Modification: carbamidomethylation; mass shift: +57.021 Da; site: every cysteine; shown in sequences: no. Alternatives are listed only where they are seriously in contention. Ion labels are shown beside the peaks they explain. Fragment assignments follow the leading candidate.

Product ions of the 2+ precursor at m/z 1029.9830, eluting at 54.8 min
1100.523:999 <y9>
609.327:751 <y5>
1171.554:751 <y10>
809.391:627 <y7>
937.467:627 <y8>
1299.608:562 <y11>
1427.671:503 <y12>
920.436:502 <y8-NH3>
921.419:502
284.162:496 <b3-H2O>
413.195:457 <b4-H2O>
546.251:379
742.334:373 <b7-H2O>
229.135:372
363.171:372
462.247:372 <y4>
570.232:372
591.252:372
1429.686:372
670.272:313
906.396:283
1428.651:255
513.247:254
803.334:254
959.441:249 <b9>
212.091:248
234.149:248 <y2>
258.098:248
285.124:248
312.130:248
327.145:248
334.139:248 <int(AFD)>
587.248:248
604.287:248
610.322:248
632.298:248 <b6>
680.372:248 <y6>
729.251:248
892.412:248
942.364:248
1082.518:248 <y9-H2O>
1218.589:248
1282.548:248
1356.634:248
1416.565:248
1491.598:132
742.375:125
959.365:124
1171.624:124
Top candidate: TTVENSQQAYQEAFDISK (high)
Modified residues: none | Elemental formula: C88H135N23O34 | Calculated mass: 2057.9542 Da | Matched intensity: 51% | Bond coverage: 10 of 17 | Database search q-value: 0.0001 | Observed mass: 2057.951 Da | Order taken from the database: T1-S6, D15-I16, S17-K18

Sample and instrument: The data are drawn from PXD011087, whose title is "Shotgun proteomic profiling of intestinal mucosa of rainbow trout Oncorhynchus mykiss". Organism: Oncorhynchus mykiss. Conditions of this sample: material: posterior intestinal mucosa; treatment: mock exposure (sterile tryptic soya broth); time: 3 days post exposure; extract: FASP tryptic digest. The protein sample was treated with trypsin for digestion. The mass spectrometer used for acquisition was TripleTOF 5600.